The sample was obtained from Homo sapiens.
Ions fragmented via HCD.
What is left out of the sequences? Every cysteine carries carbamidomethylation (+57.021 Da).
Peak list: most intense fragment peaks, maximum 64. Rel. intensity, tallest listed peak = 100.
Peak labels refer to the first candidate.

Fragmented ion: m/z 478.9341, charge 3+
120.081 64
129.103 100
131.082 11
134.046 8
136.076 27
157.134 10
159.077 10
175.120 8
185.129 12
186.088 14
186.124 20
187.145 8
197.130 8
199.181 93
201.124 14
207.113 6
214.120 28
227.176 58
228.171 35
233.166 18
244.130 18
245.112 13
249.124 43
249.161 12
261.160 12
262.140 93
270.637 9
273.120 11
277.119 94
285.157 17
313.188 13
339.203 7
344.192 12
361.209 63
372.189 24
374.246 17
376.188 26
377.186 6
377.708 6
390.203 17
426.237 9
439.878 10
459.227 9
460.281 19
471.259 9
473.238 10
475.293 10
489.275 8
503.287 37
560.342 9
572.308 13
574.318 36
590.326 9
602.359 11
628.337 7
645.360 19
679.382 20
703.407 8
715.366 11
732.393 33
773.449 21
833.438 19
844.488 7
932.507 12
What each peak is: y1 +D = 134.046, y2 +K = 262.140, y3 +V = 361.209, y4 +V = 460.281, y5 +N = 574.318, y6 +A = 645.360, y7 +S = 732.393, y8 +T = 833.438, y9 +V = 932.507, b2 +LL = 227.176, b3 +F = 374.246, b4 +E = 503.287, b5 +V = 602.359, b6 +T = 703.407, y2-H2O = 244.130, y2-NH3 = 245.112, y6-NH3 = 628.337, y7-NH3 = 715.366, a2 = 199.181, a4 = 475.293, SA-CO internal = 131.082, SA internal = 159.077, AN internal = 186.088, NV-CO internal = 186.124, VT internal = 201.124, NV internal = 214.120, VK internal = 228.171, LF-CO internal = 233.166, FE-CO internal = 249.124, LF internal = 261.160, SAN internal = 273.120, FE internal = 277.119, ANV internal = 285.157, NVV internal = 313.188, SANV internal = 372.189, FEV internal = 376.188, LFE internal = 390.203, LFEV internal = 489.275, immonium F = 120.081
Possible sequences:
- LLFEVTSANVVKD (prob. 99%)
Elemental formula: C65H107N15O21
Calculated monoisotopic mass: 1433.7766 Da
Precursor mass error: +2.7 ppm
Share of listed intensity explained: 75%
From protein: Sorting nexin-21 (SNX21, Q969T3)
Residues: 131-143
Species: Homo sapiens
Precursor neutral mass: 1433.780 Da
Residues the ladder does not order: none